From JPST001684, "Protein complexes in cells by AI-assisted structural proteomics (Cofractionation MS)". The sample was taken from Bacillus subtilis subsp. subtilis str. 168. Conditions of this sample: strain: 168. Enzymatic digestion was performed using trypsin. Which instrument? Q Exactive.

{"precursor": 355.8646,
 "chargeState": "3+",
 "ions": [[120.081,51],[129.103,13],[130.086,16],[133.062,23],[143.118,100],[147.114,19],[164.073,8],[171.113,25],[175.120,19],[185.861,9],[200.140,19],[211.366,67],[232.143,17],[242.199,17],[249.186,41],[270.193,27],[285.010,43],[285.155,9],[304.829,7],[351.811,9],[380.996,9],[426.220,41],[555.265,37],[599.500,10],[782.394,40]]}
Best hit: IGINLEGHGR, 0.99
Modifications: none; Molecular formula: C45H76N16O14; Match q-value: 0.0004; Organism: Bacillus subtilis; Observed mass: 1064.572 Da
Peak labels:
- 143.118: a2
- 171.113: b2
- 175.120: y1
- 232.143: y2
- 285.155: internal GIN
- 426.220: y4
- 555.265: y5
- 782.394: y7